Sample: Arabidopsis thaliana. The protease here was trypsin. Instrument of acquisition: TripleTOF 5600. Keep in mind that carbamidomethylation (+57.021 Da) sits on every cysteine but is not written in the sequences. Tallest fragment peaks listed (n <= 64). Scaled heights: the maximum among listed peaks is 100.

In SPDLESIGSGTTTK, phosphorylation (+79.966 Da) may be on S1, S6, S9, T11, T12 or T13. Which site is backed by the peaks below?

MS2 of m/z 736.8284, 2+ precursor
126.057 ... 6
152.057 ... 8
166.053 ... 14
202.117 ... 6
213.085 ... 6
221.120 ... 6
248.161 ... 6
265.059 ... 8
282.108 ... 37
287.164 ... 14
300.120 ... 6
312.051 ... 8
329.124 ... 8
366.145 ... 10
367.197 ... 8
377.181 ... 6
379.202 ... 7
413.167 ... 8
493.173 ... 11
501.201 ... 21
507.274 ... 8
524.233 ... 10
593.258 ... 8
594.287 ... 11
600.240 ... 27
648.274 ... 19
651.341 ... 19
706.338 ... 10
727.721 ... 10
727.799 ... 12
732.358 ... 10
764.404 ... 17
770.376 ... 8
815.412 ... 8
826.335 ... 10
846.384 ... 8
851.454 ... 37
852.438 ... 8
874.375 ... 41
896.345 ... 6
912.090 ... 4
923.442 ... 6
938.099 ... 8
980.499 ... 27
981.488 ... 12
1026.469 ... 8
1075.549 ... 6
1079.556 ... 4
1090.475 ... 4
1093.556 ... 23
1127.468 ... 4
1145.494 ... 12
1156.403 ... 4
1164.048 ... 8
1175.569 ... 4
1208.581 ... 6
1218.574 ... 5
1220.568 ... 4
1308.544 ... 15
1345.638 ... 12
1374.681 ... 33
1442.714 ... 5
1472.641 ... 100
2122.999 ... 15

It sits on S1: S[+79.9663]PDLESIGSGTTTK. There is a fit between y9 at 851.454, y10 at 980.499 and y11 at 1093.556 and S1, and none between y9 at 851.454, y10 at 980.499 and y11 at 1093.556 and S6. It is S1, and not S9, that fits y9 at 851.454, y10 at 980.499 and y11 at 1093.556. The observation of y9 at 851.454, y10 at 980.499 and y11 at 1093.556 is consistent with S1 and inconsistent with T11.

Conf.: 0.99
Explained peaks:
248.161 → y2
265.059 → b2
282.108 → b3-H3PO4
493.173 → b4
507.274 → y5
524.233 → b5-H3PO4
651.341 → y7
764.404 → y8
851.454 → y9
980.499 → y10
1026.469 → b11-H3PO4
1075.549 → y11-H2O
1093.556 → y11
1208.581 → y12
1308.544 → b13-H2O